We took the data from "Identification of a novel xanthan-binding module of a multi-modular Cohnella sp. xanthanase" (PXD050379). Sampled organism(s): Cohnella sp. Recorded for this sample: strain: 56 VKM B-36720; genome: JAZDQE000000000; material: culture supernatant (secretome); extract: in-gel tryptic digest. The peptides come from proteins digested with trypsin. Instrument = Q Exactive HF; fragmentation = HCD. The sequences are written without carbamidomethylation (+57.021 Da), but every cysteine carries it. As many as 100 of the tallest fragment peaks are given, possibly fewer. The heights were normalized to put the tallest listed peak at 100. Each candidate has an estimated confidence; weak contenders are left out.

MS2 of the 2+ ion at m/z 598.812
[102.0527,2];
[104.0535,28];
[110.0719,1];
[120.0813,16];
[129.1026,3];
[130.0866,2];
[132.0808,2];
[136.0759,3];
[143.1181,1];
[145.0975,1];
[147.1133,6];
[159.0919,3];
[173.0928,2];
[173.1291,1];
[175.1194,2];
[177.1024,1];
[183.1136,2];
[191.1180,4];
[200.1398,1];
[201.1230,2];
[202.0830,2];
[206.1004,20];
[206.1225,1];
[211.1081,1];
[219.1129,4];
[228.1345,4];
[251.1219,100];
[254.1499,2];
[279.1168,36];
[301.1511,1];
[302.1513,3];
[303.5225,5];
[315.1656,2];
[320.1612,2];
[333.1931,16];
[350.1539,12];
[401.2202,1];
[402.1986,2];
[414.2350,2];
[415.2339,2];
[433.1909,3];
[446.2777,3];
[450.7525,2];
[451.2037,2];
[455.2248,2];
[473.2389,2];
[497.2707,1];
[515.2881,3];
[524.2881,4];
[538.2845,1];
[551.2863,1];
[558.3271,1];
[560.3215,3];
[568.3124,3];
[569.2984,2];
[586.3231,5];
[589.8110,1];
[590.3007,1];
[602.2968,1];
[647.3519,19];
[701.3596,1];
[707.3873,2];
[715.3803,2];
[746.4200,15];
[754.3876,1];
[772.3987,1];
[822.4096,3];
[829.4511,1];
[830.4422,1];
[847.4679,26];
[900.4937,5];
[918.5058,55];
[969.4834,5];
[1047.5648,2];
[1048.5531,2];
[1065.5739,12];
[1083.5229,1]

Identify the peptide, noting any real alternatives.
MFATVSNIWK
ID confidence: very high

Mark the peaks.
147.1133,y1
333.1931,y2
446.2777,y3
560.3215,y4
647.3519,y5
746.4200,y6
847.4679,y7
918.5058,y8
1065.5739,y9
279.1168,b2
350.1539,b3
451.2037,b4
129.1026,y1-H2O
130.0866,y1-NH3
829.4511,y7-H2O
830.4422,y7-NH3
415.2339,y7-H2O^2
900.4937,y8-H2O
450.7525,y8-H2O^2
1047.5648,y9-H2O
1048.5531,y9-NH3
524.2881,y9-H2O^2
433.1909,b4-H2O
251.1219,a2
589.8110,prec-H2O^2
590.3007,prec-NH3^2
145.0975,int. AT-CO
173.0928,int. AT
173.1291,int. TV-CO
183.1136,int. TV-H2O
191.1180,int. FA-CO
200.1398,int. NI-CO
201.1230,int. TV
202.0830,int. SN
219.1129,int. FA
228.1345,int. NI
301.1511,int. VSN
302.1513,int. FAT-H2O
315.1656,int. SNI
320.1612,int. FAT
402.1986,int. TVSN
414.2350,int. VSNI
104.0535,immonium M
120.0813,immonium F
159.0919,immonium W

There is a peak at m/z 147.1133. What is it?
The identity of the m/z 147.1133 peak is y1: the last residue (K), charge 1+.

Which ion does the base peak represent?
For m/z 251.1219, the assignment is a2: the first 2 residues (MF), charge 1+, minus CO.